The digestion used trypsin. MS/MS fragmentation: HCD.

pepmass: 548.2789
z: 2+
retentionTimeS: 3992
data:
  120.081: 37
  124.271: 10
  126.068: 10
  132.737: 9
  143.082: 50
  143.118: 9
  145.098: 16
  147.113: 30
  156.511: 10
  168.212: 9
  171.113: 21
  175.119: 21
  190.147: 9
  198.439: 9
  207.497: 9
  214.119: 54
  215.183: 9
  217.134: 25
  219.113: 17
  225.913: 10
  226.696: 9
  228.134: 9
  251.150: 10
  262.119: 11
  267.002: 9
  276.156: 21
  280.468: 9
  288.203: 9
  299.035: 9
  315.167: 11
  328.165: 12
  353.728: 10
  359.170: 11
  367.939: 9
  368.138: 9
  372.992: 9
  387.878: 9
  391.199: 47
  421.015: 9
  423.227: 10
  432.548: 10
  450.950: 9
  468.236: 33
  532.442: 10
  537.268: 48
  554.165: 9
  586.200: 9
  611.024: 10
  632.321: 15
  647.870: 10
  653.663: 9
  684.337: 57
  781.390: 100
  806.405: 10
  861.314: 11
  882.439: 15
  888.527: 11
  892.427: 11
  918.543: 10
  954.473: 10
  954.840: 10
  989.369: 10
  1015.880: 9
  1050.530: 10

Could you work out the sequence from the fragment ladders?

The 2+ precursor ion, m/z 548.2789, has neutral mass 1094.543 Da.

The y series is read from the C-terminus and starts from water plus a proton (19.018):
y1 147.113: +128.095 = K
y2 276.156: +129.043 = E
y3 423.227: +147.071 = F
y? 537.268: +114.041 = maybe N, or G + G
y? 684.337: +147.069 = F
y? 781.390: +97.053 = P
y? 882.439: +101.049 = T
MH+ - last y ion: 213.11 = a mass that would fit G + R, or N + V

b series, read from the N-terminus, starting from a proton (1.007):
b? 143.082: +142.075 = maybe A + A
b? 214.119: +71.037 = A
b? 315.167: +101.048 = T

Together the steps give {142.075}ATPF{114.041}FEK, with each open stretch written as its mass.

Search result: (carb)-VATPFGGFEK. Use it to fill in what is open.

Gap 142.075 -> (carb)-V (142.074)
Gap 114.041 -> GG (114.043)
The peptide's calculated mass is 1094.540 Da.

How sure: secure, 99%
Identified fragments: immonium F at 120.081, b1 at 143.082, y1 at 147.113, b2 at 214.119, int(FGG) at 262.119, y2 at 276.156, b3 at 315.167, int(PFGG) at 359.170, y7(2+) at 391.199, y3 at 423.227, y9-H2O(2+) at 468.236, y5 at 537.268, y6 at 684.337, y7 at 781.390, y8 at 882.439